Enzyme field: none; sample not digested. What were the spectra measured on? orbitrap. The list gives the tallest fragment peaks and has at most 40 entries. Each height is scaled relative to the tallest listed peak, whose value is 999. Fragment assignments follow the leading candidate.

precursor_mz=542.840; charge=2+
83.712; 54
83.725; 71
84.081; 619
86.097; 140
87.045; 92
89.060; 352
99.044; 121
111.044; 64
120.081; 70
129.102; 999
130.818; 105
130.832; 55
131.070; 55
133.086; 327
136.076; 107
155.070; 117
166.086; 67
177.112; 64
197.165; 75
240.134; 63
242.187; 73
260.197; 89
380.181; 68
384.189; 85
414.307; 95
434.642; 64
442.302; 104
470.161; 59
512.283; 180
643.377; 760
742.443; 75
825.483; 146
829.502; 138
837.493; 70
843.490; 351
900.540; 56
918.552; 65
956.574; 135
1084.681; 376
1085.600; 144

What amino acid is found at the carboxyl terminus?
L/I, leucine or isoleucine.

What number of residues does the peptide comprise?
Residue count: 10.

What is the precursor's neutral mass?
Taking the proton mass 1.00728 off the m/z and then multiplying by 2 gives 1083.665 Da.

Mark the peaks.
ion	m/z
y2	260.197
y6	643.377
y7	742.443
y8	843.490
y9	956.574
b2	242.187
b4	442.302
b8	825.483
a4	414.307
internal PASQ	384.189
internal PASQK	512.283
Imm-K-NH3	84.081
Imm-L/I	86.097

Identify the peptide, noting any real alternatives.
KITVPASQKL (0.99)